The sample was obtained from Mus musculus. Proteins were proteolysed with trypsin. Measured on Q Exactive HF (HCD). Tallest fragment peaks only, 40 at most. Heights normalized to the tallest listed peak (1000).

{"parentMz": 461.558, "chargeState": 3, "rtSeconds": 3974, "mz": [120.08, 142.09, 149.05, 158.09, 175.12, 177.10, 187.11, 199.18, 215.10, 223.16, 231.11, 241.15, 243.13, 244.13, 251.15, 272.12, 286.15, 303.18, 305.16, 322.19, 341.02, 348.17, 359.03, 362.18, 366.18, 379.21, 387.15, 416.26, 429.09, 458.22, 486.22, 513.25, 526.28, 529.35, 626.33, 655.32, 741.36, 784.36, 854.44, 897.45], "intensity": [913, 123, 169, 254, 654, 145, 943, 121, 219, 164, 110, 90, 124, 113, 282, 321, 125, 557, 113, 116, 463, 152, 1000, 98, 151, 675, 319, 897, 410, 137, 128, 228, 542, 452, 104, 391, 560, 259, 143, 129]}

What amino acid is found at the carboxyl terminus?
That is arginine (R).

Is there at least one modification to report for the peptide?
None.

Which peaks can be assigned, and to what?
175.12: y1 +R
322.19: y2 +F
379.21: y3 +G
526.28: y4 +F
655.32: y5 +E
784.36: y6 +E
897.45: y7 +L
215.10: b2 +DV
387.15: b4 +DG
486.22: b5 +V
158.09: y1-NH3
305.16: y2-NH3
362.18: y3-NH3
187.11: a2
458.22: a5
243.13: int. LE
272.12: int. VDG
120.08: imm F

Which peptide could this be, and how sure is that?
DVDGVLEEFGFR [very strong]

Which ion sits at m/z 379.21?
Ion y3 is the peak at m/z 379.21: the last 3 residues (GFR), charge 1+.

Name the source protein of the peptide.
Peroxisomal bifunctional enzyme (Ehhadh, Q9DBM2), residues 499 to 510.

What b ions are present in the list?
b2, b4 and b5.

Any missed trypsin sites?
No, none.